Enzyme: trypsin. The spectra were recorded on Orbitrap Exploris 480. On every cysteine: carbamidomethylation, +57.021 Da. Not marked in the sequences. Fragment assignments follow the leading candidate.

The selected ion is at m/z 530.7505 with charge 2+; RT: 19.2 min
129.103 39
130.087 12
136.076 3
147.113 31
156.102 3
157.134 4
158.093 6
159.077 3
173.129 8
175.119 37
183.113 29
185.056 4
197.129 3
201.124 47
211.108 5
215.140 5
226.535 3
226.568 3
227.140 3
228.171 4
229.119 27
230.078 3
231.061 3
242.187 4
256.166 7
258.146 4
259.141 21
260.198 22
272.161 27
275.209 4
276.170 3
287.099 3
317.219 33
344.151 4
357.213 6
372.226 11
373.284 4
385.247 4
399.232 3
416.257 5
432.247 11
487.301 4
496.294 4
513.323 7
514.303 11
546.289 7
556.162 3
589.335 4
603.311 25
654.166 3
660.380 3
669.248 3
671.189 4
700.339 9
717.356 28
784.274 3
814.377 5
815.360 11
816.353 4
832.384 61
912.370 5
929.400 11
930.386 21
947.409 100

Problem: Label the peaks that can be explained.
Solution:
y(1) 147.11
y(2) 260.20
y(3) 317.22
y(4) 432.25
y(5) 546.29
y(6) 603.31
y(7) 717.36
y(8) 832.38
y(9) 947.41
b(2) 229.12
y(1)-H2O 129.10
y(1)-NH3 130.09
y(2)-H2O 242.19
y(8)-H2O 814.38
y(8)-NH3 815.36
y(9)-H2O 929.40
y(9)-NH3 930.39
b(2)-H2O 211.11
b(8)-NH3 784.27
a(2) 201.12
internal-DN 230.08
internal-DD 231.06
internal-DNG 287.10

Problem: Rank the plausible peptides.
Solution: IDDNGNDGLK, almost certain, 99%

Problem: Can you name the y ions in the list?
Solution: y1, y2, y3, y4, y5, y6, y7, y8 and y9.

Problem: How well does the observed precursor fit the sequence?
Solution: Taking 530.7489 as the calculated m/z, the error equals +3.0 ppm.

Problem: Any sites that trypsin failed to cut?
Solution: Missed sites: 0.

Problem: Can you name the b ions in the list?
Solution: b2.